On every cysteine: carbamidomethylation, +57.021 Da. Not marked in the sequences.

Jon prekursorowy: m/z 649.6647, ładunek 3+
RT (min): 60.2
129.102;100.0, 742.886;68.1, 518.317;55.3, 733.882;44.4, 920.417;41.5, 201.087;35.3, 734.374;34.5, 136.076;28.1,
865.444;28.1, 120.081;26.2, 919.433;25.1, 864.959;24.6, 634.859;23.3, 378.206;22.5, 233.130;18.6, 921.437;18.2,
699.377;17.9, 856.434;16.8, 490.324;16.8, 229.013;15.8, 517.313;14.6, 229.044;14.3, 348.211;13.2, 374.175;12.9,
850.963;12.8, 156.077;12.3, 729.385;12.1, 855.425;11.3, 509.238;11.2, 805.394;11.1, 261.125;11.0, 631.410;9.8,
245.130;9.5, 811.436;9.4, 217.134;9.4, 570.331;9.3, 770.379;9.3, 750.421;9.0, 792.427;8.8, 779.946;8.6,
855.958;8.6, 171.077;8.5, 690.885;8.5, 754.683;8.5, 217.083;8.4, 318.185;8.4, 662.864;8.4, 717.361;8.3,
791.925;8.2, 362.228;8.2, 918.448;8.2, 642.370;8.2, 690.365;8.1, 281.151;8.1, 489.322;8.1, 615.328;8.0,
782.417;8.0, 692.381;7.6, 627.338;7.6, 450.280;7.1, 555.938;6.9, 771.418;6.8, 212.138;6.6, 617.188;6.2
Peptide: KAQTGPLRSSLEESPFEA (fairly high)
Chemical formula: C84H135N23O30
Precursor error: -1.2 ppm
Bonds covered: 6 of 17
Protein: Magnesium-dependent phosphatase 1 (MDP1, Q86V88)
Taxon: Homo sapiens
Precursor neutral mass: 1945.972 Da
Order taken from the database: K1-S10, P15-F16, E17-A18
Matched peaks:
* 120.081 = imm. F
* 201.087 = y2-18
* 374.175 = int. PFE
* 570.331 = b11^2
* 634.859 = b12^2
* 690.365 = b13-18^2
* 699.377 = b13^2
* 733.882 = b14-18^2
* 734.374 = b14-17^2
* 742.886 = b14^2
* 782.417 = b15-18^2
* 855.958 = b16-18^2
* 856.434 = b16-17^2
* 864.959 = b16^2
* 865.444 = y16-18^2
* 921.437 = y8

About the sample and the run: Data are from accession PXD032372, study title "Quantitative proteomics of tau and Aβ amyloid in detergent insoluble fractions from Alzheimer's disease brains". The sample is from Homo sapiens. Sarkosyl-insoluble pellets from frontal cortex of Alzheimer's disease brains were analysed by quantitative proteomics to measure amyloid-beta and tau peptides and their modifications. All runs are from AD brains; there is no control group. Sample details: material: frontal cortex; clinical group: Alzheimer's disease. Cleavage enzyme: Lys-N. The mass spectrometer used was Orbitrap Eclipse, with HCD as the fragmentation method.